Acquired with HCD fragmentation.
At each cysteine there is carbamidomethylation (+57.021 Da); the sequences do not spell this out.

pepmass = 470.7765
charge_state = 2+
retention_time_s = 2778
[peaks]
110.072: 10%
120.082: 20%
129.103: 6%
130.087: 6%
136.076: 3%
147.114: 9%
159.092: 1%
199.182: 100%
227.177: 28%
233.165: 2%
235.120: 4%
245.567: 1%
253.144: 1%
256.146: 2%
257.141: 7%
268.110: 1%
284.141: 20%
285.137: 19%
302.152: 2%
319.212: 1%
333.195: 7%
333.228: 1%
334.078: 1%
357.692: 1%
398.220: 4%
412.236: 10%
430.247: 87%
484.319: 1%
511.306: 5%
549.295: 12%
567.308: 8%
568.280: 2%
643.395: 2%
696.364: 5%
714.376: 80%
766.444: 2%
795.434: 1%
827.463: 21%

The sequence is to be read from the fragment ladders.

The neutral mass of the precursor (m/z 470.7765, 2+) is 939.538 Da.

Reading the y ions from the C-terminus, with water plus a proton (19.018) as the start:
y1 147.114: +128.096 = K
y2 333.195: +186.081 = W
y3 430.247: +97.052 = P
y4 567.308: +137.061 = H
y5 714.376: +147.068 = F
y6 827.463: +113.087 = L/I
MH+ exceeds the last y ion by 113.08, corresponding to L/I

b-ion series, N-terminus onward, starting at 1.007 (a proton):
b2 227.177: +226.170 = perhaps L/I + L/I
b4 511.306: +284.129 = tentatively F + H, order unknown
Subtracting water and the last b ion from MH+: 411.23 = an unassigned stretch

The assignment is IIFHPWK, and calculation gives its mass as 939.533 Da. The mass differences alone cannot distinguish L from I.

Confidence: 99%
Marked peaks:
147.114: y1
333.195: y2
430.247: y3
567.308: y4
714.376: y5
357.692: y5++
827.463: y6
227.177: b2
511.306: b4
129.103: y1-H2O
130.087: y1-NH3
412.236: y3-H2O
549.295: y4-H2O
199.182: a2
235.120: int(HP)
256.146: int(PW-CO)
257.141: int(FH-CO)
284.141: int(PW)
285.137: int(FH)
398.220: int(IFH)
110.072: immonium H
120.082: immonium F
159.092: immonium W